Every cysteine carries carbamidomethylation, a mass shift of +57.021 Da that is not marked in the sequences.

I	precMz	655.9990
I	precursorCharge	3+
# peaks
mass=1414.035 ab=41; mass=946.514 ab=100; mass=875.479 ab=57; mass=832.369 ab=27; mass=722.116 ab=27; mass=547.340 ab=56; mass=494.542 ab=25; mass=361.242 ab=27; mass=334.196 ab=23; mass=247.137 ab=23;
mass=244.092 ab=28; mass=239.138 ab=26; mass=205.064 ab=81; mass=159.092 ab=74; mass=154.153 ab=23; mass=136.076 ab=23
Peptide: GM(ox)ISLSTNEAADNVSVTLK
Match probability: 90%
Modified residues: oxidation on M2
Elemental formula: C81H140N22O32S
Calculated monoisotopic mass: 1964.9725 Da
Explained intensity: 53%
From protein: Iron complex outermembrane recepter protein (SAMN05444388_11291, A0A1M5TY00)
Order taken from the database: G1-M2, I3-A10, D12-V14, S15-V16, T17-K19
Peak annotations: 946.514 y9, 205.064 b2, 875.479 y8, 547.340 y5, 244.092 int(NE), 361.242 y3

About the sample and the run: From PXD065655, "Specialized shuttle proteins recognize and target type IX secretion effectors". The sample was prepared from Flavobacterium johnsoniae. Sample conditions: strain: CJ1827 (streptomycin-resistant derivative of ATCC 17061); material: cell lysate; medium: Casitone Yeast Extract (CYE); extract: anti-GFP co-immunoprecipitation after DSSO cross-linking. The protease used was trypsin. Instrument | Q Exactive Plus. Note that fragments of known charge are reported as if singly charged.